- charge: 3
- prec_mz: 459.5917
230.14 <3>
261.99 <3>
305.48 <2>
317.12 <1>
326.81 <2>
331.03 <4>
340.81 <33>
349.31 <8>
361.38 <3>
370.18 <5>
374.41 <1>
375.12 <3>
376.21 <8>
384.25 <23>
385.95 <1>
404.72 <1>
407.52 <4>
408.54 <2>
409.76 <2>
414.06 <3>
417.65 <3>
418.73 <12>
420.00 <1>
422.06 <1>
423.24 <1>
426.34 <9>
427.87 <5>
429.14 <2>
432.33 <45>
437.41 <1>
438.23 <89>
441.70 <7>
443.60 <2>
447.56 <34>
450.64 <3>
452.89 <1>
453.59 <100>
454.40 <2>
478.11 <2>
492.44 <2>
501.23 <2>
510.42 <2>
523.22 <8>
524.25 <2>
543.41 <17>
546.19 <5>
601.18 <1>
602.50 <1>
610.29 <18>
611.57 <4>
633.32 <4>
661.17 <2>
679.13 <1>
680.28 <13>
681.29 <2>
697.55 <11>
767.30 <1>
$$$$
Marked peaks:
453.59	precursor-H2O³⁺
340.81	b4²⁺
384.25	b5²⁺
610.29	y3
543.41	b3
680.28	b4
418.73	b6-H2O²⁺
697.55	y4
376.21	y1
523.22	y2
349.31	y4²⁺
427.87	b6²⁺
417.65	y5²⁺
501.23	b7²⁺
524.25	y2 iso1
681.29	b4 iso1
Possible peptides:
1) [+229.1629]-ALEHSSM[+15.9949]K[+229.1629] (confidence 99%)
Modified residues: a TMT 6/10/11-plex tag on the N-terminus, oxidation on M7 and a TMT 6/10/11-plex tag on K8 | Elemental formula: C53[13C]8H103N13[15N]2O18S | Error: -0.2 ppm | Matched intensity: 50% | Protein match: CTP synthase 1 (URA7, P28274) | Measured neutral mass: 1375.753 Da | Stretches of unproven order: A1-E3

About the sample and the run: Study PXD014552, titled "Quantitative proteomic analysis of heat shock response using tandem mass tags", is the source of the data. Species: Saccharomyces cerevisiae. The sample: run type: fraction series; method: TMT 2-plex, multinotch SPS-MS3, Orbitrap Fusion; fraction: fraction 16. Fragment m/z values are accurate only to about 0.5.